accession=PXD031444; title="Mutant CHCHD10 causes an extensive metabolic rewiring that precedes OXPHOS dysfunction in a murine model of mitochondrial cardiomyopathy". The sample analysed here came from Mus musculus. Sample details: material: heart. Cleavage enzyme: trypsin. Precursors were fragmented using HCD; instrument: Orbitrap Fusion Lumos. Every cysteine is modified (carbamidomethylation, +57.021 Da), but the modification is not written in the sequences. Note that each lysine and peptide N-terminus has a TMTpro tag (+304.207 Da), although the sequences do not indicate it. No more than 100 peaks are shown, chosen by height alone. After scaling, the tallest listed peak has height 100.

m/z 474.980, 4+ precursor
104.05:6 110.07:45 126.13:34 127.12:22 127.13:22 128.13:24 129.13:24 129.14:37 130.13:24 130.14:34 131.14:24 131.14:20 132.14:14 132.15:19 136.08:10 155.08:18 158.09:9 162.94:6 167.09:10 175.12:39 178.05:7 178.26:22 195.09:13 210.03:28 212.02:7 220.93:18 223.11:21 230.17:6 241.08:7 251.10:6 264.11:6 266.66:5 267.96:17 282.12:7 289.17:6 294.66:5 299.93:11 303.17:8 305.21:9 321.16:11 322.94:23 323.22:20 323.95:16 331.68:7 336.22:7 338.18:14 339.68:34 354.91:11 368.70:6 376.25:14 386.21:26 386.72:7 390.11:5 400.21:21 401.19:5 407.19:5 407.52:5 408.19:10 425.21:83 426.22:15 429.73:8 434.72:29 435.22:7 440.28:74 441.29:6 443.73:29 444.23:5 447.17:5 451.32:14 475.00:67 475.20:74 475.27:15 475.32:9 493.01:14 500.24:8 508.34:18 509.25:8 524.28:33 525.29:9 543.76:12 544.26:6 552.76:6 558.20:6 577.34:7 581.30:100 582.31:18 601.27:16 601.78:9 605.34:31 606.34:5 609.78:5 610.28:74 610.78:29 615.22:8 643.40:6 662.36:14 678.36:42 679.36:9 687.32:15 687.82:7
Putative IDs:
1. YHGHSMSDPGVSYR | 0.99
Formula: C76[13C]7H122N22[15N]2O25S
Matched intensity: 71%
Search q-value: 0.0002
Source protein: Pyruvate dehydrogenase E1 component subunit alpha, somatic form, mitochondrial (Pdha1, P35486)
Protein's organism: Mus musculus
Neutral mass: 1895.891 Da
Annotation:
m/z 581.30: y5+
m/z 425.21: y3+
m/z 610.28: b8++
m/z 440.28: a1+
m/z 110.07: imm. H
m/z 678.36: y6+
m/z 175.12: y1+
m/z 129.14: reporter ion
m/z 339.68: y6++
m/z 126.13: reporter ion
m/z 130.14: reporter ion
m/z 524.28: y4+
m/z 605.34: b2+
m/z 443.73: b5++
m/z 434.72: b5-H2O++
m/z 610.78: b8++ iso1
m/z 131.14: reporter ion
m/z 130.13: reporter ion
m/z 129.13: reporter ion
m/z 128.13: reporter ion
m/z 127.13: reporter ion
m/z 127.12: reporter ion
m/z 223.11: int SY-CO
m/z 400.21: b4++
m/z 131.14: reporter ion
m/z 132.15: reporter ion
m/z 582.31: y5+ iso1
m/z 155.08: int PG
m/z 601.27: b8-H2O++
m/z 687.32: b10++
m/z 426.22: y3+ iso1
m/z 338.18: y2+
m/z 662.36: b3+
m/z 132.14: reporter ion
m/z 195.09: int HG
m/z 543.76: b7-H2O++
m/z 321.16: y2-NH3+
m/z 136.08: imm. Y
m/z 408.19: y3-NH3+
m/z 167.09: int HG-CO
m/z 679.36: y6+ iso1
m/z 601.78: b8-H2O++ iso1
m/z 158.09: y1-NH3+
m/z 525.29: y4+ iso1
m/z 305.21: cleaved tag
m/z 500.24: b6-H2O++
m/z 509.25: b6++
m/z 303.17: b2++
m/z 331.68: b3++
m/z 687.82: b10++ iso1
m/z 577.34: a2+
m/z 435.22: b5-H2O++ iso1
m/z 282.12: int GHS
m/z 251.10: int SY
m/z 441.29: a1+ iso1
m/z 104.05: imm. M
m/z 544.26: b7-H2O++ iso1
m/z 264.11: int GHS-H2O
m/z 552.76: b7++
m/z 444.23: b5++ iso1
m/z 407.19: b8+++
m/z 606.34: b2+ iso1
m/z 407.52: b8+++ iso1